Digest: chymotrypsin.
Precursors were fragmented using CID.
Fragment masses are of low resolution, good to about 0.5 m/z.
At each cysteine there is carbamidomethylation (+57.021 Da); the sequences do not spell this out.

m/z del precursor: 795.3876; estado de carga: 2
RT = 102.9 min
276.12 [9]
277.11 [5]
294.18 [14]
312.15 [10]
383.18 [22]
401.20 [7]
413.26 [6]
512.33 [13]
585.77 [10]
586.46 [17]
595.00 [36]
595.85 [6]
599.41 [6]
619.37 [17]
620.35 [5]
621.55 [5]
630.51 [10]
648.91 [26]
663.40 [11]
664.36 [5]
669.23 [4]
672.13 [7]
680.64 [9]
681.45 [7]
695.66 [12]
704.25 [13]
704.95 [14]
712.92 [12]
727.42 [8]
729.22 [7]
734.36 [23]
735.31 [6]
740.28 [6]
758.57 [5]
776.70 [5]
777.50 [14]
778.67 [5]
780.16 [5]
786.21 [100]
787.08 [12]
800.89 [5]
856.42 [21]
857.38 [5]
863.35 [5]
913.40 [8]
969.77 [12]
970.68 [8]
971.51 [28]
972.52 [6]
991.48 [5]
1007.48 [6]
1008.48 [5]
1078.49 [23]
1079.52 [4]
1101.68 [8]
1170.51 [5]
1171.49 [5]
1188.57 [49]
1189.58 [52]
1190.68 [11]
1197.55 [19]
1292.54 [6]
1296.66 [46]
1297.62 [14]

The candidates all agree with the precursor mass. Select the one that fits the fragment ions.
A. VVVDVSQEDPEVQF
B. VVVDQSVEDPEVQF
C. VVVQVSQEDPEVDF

The answer is A, VVVDVSQEDPEVQF.

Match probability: 99%
Explained peaks:
276.12 y2-18
294.18 y2
413.26 b4
512.33 b5
599.41 b6
619.37 y5
620.35 y5 M+1
727.42 b7
734.36 y6
735.31 y6 M+1
786.21 precursor-18(2+)
856.42 b8
857.38 b8 M+1
863.35 y7
971.51 b9
972.52 b9 M+1
991.48 y8
1078.49 y9
1079.52 y9 M+1
1197.55 b11
1292.54 y11
1296.66 b12
1297.62 b12 M+1